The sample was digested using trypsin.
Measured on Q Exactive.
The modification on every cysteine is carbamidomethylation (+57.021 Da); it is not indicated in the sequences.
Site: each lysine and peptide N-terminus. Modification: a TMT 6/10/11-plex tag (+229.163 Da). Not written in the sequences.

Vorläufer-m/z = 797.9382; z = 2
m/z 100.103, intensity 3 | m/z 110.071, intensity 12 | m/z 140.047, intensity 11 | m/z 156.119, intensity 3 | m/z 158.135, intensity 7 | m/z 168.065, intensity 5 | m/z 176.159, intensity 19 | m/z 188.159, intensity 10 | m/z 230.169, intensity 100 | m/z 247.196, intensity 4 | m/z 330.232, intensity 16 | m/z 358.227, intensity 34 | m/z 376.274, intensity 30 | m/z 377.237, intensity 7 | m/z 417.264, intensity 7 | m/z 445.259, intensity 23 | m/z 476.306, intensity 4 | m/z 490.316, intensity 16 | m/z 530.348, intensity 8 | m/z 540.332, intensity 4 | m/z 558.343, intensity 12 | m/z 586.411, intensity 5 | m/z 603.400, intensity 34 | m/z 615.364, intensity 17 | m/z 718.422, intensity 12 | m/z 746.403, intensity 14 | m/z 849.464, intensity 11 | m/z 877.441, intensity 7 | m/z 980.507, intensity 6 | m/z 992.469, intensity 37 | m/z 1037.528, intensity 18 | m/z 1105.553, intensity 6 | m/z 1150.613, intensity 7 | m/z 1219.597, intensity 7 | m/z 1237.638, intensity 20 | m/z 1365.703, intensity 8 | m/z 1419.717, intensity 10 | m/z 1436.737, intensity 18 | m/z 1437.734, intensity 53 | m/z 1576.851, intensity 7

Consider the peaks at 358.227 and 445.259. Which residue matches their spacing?
The gap is 87.032, which matches serine (S), residue mass 87.032.

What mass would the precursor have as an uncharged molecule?
1593.862 Da. Working: subtract the proton mass 1.00728 from the m/z, then multiply by 2.

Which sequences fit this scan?
QSLGMMDLNK, probability 99%

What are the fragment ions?
ion	m/z
cleaved tag	230.17
a1	330.23
b1	358.23
y1	376.27
a2	417.26
b2	445.26
y2	490.32
a3	530.35
b3-H2O	540.33
b3	558.34
y3	603.40
b4	615.36
y4	718.42
b5	746.40
y5	849.46
b6	877.44
y6	980.51
b7	992.47
y7	1037.53
b8	1105.55
y8	1150.61
b9	1219.60
y9	1237.64

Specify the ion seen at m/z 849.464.
You are looking at y5 at m/z 849.464, which corresponds to the last 5 residues (MDLNK), charge 1+.

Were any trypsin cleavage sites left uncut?
The peptide contains none.

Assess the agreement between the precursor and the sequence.
The mass error is -0.4 ppm, as the calculated m/z is 797.9385.